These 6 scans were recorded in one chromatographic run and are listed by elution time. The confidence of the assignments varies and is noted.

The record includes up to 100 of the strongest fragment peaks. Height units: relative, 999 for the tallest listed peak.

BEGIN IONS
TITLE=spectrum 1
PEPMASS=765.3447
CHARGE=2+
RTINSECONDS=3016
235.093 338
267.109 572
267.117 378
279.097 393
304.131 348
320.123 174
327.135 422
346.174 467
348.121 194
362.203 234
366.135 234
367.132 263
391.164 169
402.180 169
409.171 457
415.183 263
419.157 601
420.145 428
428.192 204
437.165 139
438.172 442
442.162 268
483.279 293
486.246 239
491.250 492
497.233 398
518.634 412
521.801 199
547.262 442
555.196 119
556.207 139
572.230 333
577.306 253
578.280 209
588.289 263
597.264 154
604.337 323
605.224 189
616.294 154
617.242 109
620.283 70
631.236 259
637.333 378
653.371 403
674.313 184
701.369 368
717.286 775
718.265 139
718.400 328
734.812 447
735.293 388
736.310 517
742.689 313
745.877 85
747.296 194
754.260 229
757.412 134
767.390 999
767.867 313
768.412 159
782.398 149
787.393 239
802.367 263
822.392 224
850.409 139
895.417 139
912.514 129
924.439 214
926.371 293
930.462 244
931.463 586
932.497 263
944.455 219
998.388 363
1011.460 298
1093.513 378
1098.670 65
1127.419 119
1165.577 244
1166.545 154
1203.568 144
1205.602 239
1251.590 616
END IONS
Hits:
1. YDSAYYYLEQSK (0.99)
Fragment matches: [(767.390, "y6"), (1251.590, "y10"), (419.157, "b4-H2O"), (491.250, "y4"), (409.171, "a4"), (547.262, "y8(2+)"), (279.097, "b2"), (1093.513, "y8"), (604.337, "y5"), (926.371, "b7"), (930.462, "y7"), (362.203, "y3"), (366.135, "b3"), (348.121, "b3-H2O"), (437.165, "b4")]

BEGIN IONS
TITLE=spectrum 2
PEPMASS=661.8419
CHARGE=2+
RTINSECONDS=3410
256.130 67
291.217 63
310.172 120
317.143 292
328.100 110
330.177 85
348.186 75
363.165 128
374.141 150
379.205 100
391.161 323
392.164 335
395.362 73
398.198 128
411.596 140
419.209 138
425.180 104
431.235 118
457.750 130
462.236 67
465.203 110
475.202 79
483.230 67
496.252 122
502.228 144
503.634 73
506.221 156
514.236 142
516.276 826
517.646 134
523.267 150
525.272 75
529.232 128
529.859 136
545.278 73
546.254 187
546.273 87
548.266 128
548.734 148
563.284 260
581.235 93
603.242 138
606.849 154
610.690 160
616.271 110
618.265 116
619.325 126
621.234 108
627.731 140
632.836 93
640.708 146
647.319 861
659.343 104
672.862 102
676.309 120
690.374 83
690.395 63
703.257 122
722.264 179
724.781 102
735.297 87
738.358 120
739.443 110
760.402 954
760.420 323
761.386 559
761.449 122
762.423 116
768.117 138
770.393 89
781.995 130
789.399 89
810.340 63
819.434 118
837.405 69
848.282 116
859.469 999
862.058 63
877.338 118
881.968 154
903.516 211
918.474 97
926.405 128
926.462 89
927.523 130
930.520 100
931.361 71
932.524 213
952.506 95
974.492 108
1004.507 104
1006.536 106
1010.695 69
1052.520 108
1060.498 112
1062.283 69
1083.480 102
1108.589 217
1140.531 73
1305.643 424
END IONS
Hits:
1. TNTFVIMPTGGGK (0.90)
Fragment matches: [(859.469, "y9"), (760.402, "y8"), (647.319, "y7"), (516.276, "y6"), (317.143, "b3"), (563.284, "b5"), (546.254, "b5-NH3"), (363.165, "int(NTF)"), (1006.536, "y10"), (659.343, "b6-NH3"), (789.399, "b7-H2O"), (545.278, "b5-H2O"), (256.130, "int(PTG)"), (462.236, "int(NTFV)")]

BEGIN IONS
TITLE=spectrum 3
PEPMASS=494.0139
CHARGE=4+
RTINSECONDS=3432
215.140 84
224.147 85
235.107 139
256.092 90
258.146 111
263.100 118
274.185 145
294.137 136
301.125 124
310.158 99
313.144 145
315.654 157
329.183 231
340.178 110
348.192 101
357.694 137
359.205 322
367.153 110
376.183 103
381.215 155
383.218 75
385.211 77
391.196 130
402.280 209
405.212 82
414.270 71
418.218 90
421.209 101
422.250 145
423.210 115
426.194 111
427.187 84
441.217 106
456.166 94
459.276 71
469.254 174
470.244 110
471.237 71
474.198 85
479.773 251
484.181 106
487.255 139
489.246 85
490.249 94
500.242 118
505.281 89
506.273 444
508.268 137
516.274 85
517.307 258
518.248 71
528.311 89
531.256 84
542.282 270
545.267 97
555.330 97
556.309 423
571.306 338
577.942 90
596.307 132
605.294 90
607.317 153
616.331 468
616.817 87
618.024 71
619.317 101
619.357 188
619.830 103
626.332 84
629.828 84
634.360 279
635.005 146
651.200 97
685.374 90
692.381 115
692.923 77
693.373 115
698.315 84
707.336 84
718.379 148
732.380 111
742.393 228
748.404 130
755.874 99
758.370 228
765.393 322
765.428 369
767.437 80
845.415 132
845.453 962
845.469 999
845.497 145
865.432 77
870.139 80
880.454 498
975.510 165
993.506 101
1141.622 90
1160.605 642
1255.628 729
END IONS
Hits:
1. AKEINWASDIPNKFPSR (0.99)
Fragment matches: [(845.469, "y7"), (1160.605, "y10"), (616.331, "y11(2+)"), (506.273, "y4"), (556.309, "b5"), (571.306, "b15(3+)"), (359.205, "y3"), (634.360, "y5"), (479.773, "y8(2+)"), (329.183, "b3"), (742.393, "b6"), (607.317, "y11-H2O(2+)"), (748.404, "y6"), (489.246, "y4-NH3")]
Likely also present: VKDFLDFTDKVR, 3+, precursor 494.94. Ions: y3 402.280, y4 517.307, b6 718.379, y6 765.428, y7 880.454, y10 1255.628

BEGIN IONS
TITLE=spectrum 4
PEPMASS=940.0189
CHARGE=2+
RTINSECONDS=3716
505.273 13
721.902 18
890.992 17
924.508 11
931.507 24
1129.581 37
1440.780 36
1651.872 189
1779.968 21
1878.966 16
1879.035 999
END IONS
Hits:
1. VKPNPTIGFTAALGTTYK (0.60)
Fragment matches: [(1879.035, "precursor"), (1651.872, "y16"), (1129.581, "y11"), (1440.780, "y14"), (931.507, "precursor-NH3(2+)"), (1779.968, "y17")]

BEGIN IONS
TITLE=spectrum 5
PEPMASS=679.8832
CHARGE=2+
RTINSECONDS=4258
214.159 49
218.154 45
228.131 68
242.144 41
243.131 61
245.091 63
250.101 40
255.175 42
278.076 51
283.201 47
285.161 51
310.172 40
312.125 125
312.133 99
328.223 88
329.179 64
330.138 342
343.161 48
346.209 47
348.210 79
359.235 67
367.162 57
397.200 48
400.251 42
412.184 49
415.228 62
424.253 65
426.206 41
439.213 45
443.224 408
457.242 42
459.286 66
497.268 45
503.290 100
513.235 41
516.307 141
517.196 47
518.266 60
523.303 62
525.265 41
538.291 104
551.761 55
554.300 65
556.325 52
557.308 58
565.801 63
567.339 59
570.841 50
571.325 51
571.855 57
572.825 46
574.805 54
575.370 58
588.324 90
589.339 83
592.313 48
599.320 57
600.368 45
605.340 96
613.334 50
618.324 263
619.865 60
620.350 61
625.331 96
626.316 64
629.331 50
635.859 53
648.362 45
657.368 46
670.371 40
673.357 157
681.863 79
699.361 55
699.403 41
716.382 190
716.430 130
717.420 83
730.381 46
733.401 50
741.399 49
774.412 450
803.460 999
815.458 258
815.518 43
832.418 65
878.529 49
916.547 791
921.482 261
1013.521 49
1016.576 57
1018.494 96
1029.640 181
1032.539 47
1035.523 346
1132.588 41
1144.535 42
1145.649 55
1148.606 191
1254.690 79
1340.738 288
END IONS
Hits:
1. NSQIISSLINAAK (0.99)
Fragment matches: [(803.460, "y8"), (916.547, "y9"), (443.224, "b4"), (330.138, "b3"), (1029.640, "y10"), (516.307, "y5"), (716.430, "y7"), (538.291, "b5-H2O"), (312.133, "b3-H2O"), (625.331, "b6-H2O"), (626.316, "b6-NH3"), (415.228, "a4"), (570.841, "y11-NH3(2+)"), (730.381, "b7"), (218.154, "y2"), (699.403, "y7-NH3"), (426.206, "b4-NH3")]

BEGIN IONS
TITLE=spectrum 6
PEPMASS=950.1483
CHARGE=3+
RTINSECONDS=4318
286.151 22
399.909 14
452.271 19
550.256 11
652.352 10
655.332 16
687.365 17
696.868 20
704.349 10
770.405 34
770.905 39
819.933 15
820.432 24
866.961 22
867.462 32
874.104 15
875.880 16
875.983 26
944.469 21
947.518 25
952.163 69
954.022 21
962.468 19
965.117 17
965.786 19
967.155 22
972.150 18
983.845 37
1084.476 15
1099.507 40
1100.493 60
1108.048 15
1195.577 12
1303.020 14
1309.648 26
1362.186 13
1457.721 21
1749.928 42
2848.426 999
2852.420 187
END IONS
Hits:
1. LAFKGFTANKNEAFPIPYSEFNNTK (0.60)
Fragment matches: [(2848.426, "precursor"), (1749.928, "b16"), (1099.507, "y9"), (770.905, "b14(2+)+i"), (770.405, "b14(2+)"), (867.462, "b16-NH3(2+)+i"), (1309.648, "y11"), (866.961, "b16-NH3(2+)"), (944.469, "precursor-NH3(3+)"), (696.868, "b13(2+)"), (655.332, "y11(2+)"), (1195.577, "y10-NH3"), (550.256, "y9(2+)"), (652.352, "b12-H2O(2+)")]

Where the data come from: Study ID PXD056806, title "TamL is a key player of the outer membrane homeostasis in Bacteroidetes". The sample is from Flavobacterium johnsoniae. The study asks what the TamA-like lipoprotein TamL does in the Bacteroidota Flavobacterium johnsoniae, using an IPTG-controlled TamL depletion strain. Cells were grown with IPTG (TamL expressed) or without it (TamL depleted), and outer membrane fractions and outer membrane vesicles were compared by label-free proteomics, with lipidomics and pull-downs as further analyses. Sample conditions: medium: CYE medium. Protease for the digest: trypsin. Spectrometer: timsTOF Pro.